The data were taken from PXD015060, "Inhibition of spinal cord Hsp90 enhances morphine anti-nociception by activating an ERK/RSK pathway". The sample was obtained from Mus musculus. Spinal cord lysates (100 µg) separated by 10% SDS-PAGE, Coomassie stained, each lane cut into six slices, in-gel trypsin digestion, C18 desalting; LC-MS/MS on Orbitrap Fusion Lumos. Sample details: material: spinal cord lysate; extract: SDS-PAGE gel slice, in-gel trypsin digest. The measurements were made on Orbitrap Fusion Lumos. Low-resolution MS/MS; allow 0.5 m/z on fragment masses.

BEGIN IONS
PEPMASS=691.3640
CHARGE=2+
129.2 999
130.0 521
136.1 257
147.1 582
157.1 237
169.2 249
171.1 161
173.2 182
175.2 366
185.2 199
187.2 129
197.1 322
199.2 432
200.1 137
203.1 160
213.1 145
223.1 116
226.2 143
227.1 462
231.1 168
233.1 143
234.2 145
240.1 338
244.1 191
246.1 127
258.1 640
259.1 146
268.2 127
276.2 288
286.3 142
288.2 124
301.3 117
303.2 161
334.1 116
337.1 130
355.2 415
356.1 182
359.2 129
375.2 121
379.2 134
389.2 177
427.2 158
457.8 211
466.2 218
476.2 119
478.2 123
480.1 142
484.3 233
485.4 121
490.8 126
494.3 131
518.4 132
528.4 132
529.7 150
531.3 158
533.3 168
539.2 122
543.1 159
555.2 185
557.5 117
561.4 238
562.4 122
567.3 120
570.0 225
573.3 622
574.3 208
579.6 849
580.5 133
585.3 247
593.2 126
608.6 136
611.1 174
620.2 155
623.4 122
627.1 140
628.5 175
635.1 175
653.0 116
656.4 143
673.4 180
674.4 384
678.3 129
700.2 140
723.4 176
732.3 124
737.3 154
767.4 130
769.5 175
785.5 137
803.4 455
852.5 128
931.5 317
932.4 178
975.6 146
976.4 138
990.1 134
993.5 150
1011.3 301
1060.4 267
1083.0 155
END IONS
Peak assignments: y1 at 147.1, y2 at 276.2, y3 at 389.2, y4 at 476.2, y5 at 573.3, y6 at 674.4, y7 at 803.4, y8 at 931.5, y10²⁺ at 579.6, b9 at 993.5, y1-H2O at 129.2, y2-H2O at 258.1, a2 at 197.1, y5 isotope at 574.3, y8 isotope at 932.4
Best candidate: (-nh3)-QIPEKETPSIEK
P(correct): 99%
Modified residues: ammonia loss on the N-terminus; Formula: C61H100N14O22; Share of listed intensity explained: 30%; Bonds covered: 9 of 11; Protein match: Protein piccolo (Pclo, Q9QYX7); Residues: 1108-1119; Observed mass: 1380.713 Da; Order not fixed by the main ion series: Q1-I2, P3-E4